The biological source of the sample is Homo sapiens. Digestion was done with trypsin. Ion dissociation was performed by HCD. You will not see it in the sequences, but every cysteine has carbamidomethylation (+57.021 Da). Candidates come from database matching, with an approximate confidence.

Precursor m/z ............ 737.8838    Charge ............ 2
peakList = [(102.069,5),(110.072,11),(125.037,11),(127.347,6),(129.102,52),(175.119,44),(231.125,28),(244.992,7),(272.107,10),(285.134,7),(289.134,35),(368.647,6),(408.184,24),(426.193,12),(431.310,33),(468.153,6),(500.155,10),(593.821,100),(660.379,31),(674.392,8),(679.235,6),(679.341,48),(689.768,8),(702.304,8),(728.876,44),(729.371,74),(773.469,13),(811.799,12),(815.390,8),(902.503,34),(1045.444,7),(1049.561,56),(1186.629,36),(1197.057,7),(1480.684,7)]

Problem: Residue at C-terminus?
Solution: Arginine (R).

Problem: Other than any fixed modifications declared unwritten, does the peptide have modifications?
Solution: None to report.

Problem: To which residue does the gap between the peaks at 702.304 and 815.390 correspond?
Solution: Between the peaks lies a gap of 113.086, matching leucine or isoleucine (L/I), for which the residue mass is 113.084.

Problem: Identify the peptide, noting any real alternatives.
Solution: CKHFELGGDKKR
Estimated confidence: confident
Other candidates: nothing close

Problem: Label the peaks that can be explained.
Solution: 175.12: y1 | 431.31: y3 | 660.38: y6 | 773.47: y7 | 902.50: y8 | 1049.56: y9 | 1186.63: y10 | 593.82: y10++ | 289.13: b2 | 426.19: b3 | 702.30: b5 | 815.39: b6 | 272.11: b2-NH3 | 408.18: b3-H2O | 728.88: precursor-H2O++ | 729.37: precursor-NH3++ | 285.13: HF internal | 110.07: immonium H

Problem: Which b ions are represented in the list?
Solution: b2, b3, b5 and b6.

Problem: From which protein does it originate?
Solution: Large ribosomal subunit protein eL42 (RPL36A, P83881), residues 88 to 99; it is shared, with other genes numbering 1.

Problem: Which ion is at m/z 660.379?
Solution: The ion y6 accounts for m/z 660.379: the last 6 residues (GGDKKR), charge 1+.

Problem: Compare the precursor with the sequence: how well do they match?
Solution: Since the calculated m/z is 737.8828, the error works out to +1.3 ppm.